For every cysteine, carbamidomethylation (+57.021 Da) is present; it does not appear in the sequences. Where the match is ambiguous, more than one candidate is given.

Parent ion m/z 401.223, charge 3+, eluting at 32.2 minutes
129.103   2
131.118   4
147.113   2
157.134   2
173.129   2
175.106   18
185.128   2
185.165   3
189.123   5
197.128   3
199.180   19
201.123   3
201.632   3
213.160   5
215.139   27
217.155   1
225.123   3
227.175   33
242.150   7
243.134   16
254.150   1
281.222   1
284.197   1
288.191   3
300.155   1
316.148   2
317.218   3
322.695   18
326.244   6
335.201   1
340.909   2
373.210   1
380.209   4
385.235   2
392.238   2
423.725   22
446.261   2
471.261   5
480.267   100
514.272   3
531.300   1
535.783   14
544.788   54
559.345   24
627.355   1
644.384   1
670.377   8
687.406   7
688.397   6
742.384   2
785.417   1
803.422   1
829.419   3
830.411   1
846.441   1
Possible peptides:
* LELSDLEARR: 0.99
Formula: C50H88N16O18
Calculated mass: 1200.6463 Da
Backbone bonds with an ion: 8 of 9
Neutral mass: 1200.647 Da
Order not fixed by the main ion series: A8-R9
Marked peaks: 173.129 (LS-CO internal); 201.123 (LS internal); 201.632 (y3++); 215.139 (a2); 225.123 (b2-H2O); 243.134 (b2); 316.148 (LSD internal); 322.695 (y5++); 380.209 (y6++); 385.235 (y3-NH3); 423.725 (y7++); 471.261 (y8-H2O++); 480.267 (y8++); 514.272 (b9++); 531.300 (y4); 535.783 (y9-H2O++); 544.788 (y9++); 627.355 (y5-NH3); 644.384 (y5); 742.384 (y6-NH3); 829.419 (y7-NH3); 846.441 (y7)

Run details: The sample: run type: standard. MS/MS fragmentation: HCD. Source: synthetic peptides.